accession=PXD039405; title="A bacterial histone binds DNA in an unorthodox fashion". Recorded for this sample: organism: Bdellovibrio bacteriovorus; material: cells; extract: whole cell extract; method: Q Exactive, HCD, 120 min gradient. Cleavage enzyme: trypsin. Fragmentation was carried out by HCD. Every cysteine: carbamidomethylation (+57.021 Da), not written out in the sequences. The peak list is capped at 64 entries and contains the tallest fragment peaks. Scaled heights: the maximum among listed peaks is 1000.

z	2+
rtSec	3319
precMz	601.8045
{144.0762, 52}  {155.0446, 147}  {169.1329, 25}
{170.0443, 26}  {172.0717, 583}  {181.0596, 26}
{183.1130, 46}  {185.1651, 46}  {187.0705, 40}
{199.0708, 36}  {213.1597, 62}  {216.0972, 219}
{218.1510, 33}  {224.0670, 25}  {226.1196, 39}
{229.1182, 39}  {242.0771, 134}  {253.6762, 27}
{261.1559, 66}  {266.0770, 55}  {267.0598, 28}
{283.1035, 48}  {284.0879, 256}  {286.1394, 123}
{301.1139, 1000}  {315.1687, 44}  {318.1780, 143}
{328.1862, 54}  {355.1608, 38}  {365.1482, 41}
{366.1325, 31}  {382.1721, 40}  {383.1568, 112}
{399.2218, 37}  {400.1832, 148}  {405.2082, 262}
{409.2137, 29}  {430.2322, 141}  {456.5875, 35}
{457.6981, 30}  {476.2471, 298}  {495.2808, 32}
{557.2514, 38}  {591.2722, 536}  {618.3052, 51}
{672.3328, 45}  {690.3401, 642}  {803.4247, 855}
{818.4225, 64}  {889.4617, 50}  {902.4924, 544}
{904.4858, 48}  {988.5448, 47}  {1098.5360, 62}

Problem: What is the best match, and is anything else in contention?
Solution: NGEVLVDASGNK
Assignment confidence: 0.99

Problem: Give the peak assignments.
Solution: 261.1559 = y2+ +NK, 318.1780 = y3+ +G, 405.2082 = y4+ +S, 476.2471 = y5+ +A, 591.2722 = y6+ +D, 690.3401 = y7+ +V, 803.4247 = y8+ +L, 902.4924 = y9+ +V, 172.0717 = b2+ +NG, 301.1139 = b3+ +E, 400.1832 = b4+ +V, 672.3328 = y7-H2O+, 155.0446 = b2-NH3+, 283.1035 = b3-H2O+, 284.0879 = b3-NH3+, 382.1721 = b4-H2O+, 383.1568 = b4-NH3+, 144.0762 = a2+, 185.1651 = internal VL-CO, 187.0705 = internal GE, 213.1597 = internal VL, 216.0972 = internal ASG, 229.1182 = internal EV, 286.1394 = internal GEV, 328.1862 = internal LVD, 399.2218 = internal GEVL